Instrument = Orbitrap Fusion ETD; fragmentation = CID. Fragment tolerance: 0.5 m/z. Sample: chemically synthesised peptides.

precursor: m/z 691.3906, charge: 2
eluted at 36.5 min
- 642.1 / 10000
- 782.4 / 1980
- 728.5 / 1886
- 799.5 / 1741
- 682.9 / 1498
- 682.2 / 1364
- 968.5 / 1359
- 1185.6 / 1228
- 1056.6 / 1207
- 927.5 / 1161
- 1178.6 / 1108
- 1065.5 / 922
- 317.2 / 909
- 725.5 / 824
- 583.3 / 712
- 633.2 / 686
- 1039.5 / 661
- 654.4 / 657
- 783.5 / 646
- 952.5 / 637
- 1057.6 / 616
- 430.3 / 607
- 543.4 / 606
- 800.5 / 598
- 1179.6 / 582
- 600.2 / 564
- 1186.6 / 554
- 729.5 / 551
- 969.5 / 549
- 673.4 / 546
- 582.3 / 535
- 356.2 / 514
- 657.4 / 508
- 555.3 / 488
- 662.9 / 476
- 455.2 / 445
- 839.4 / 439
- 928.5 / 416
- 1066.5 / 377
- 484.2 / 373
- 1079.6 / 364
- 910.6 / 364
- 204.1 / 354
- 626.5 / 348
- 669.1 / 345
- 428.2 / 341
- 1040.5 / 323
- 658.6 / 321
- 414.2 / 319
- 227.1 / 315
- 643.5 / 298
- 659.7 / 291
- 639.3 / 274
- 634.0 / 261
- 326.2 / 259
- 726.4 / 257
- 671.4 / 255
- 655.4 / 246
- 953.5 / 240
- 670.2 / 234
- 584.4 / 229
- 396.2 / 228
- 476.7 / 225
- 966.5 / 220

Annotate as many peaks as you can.
m/z 204.1: y2
m/z 317.2: y3
m/z 430.3: y4
m/z 543.4: y5
m/z 671.4: y6
m/z 728.5: y7
m/z 799.5: y8
m/z 927.5: y9
m/z 1056.6: y10
m/z 1185.6: y11
m/z 642.1: y12(2+)
m/z 326.2: b3
m/z 455.2: b4
m/z 583.3: b5
m/z 839.4: b8
m/z 952.5: b9
m/z 1065.5: b10
m/z 1178.6: b11
m/z 782.4: y8-17
m/z 910.6: y9-17
m/z 1039.5: y10-17
m/z 555.3: a5
m/z 682.2: parent-18(2+)
m/z 584.4: b5+i
m/z 729.5: y7+i
m/z 783.5: y8-17+i
m/z 800.5: y8+i
m/z 928.5: y9+i
m/z 953.5: b9+i
m/z 1040.5: y10-17+i
m/z 1057.6: y10+i
m/z 1066.5: b10+i
m/z 1179.6: b11+i
m/z 1186.6: y11+i

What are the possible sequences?
#1 VPEEQAGQLLLGK	99%